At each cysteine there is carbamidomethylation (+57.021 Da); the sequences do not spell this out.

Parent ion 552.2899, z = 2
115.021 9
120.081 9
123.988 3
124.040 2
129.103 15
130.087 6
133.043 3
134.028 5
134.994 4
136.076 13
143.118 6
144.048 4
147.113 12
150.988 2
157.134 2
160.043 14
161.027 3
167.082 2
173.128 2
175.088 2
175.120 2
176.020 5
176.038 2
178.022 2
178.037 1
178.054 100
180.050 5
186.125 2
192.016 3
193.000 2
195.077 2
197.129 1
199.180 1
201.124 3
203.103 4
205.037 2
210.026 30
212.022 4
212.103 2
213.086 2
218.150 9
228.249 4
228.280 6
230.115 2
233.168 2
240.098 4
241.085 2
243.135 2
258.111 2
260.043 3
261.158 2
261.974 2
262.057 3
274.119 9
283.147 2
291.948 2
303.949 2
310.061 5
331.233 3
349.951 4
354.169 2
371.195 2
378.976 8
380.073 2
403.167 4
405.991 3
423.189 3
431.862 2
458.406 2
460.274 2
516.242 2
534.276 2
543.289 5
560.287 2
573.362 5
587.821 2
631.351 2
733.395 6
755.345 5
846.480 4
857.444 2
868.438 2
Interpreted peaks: 129.103 is y(1)-H2O, 130.087 is y(1)-NH3, 133.043 is imm(C(cam)), 147.113 is y(1), 201.124 is y(2)-NH3, 218.150 is y(2), 230.115 is a(2), 240.098 is b(2)-H2O, 241.085 is b(2)-NH3, 258.111 is b(2), 331.233 is y(3), 354.169 is b(3)-NH3, 371.195 is b(3), 460.274 is y(4), 543.289 is precursor-H2O++, 573.362 is y(5), 733.395 is y(6), 755.345 is b(6)-H2O, 846.480 is y(7), 868.438 is b(7)-H2O
Shortlist:
  QELCLEIAK	99%
Molecular formula: C47H82N12O16S
Calculated monoisotopic mass: 1102.5692 Da
Share of listed intensity explained: 22%
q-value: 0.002
Neutral mass: 1102.565 Da
Order not fixed by the main ion series: Q1-E2

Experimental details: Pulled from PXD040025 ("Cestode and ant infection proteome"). Organism of origin: Temnothorax nylanderi. The digest was prepared with trypsin. Spectra were recorded on Q Exactive HF using HCD fragmentation.